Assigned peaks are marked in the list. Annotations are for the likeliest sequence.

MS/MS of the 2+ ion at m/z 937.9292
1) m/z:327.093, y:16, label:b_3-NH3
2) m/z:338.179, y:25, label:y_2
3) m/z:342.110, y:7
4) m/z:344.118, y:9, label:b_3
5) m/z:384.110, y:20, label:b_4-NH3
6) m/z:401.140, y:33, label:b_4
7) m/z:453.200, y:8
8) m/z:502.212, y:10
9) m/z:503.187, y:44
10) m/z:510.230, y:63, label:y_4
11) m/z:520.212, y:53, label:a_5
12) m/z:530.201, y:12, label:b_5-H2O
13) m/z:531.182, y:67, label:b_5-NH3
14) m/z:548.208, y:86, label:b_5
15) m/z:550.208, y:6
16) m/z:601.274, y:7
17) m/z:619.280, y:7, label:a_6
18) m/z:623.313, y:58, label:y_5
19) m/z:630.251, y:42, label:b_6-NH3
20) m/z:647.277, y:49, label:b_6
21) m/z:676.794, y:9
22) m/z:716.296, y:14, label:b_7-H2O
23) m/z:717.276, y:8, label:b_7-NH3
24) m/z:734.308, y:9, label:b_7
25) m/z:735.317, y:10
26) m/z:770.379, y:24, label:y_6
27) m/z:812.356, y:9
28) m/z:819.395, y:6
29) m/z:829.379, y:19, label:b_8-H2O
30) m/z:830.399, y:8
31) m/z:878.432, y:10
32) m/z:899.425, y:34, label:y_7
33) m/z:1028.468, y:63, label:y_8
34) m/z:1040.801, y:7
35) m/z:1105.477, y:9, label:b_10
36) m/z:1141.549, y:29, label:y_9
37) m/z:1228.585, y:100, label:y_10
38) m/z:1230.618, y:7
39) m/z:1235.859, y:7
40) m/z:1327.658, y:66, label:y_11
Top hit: NGD(cam)GFVSLEEFLGDYR
How sure: uncertain
Other possibilities: (cam)-NGDGFVSLEEFLGDYR, outside chance
Positional isomers that this scan does not fully resolve.
Neutral mass: 1873.844 Da

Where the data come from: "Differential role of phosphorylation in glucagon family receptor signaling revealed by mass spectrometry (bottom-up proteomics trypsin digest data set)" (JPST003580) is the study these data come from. Sample origin: Homo sapiens. The sample: strain: FreeStyle 293-F; material: cells; treatment: GIP (1-42); dose: 1 µM; time: 10 min. Protease used: trypsin.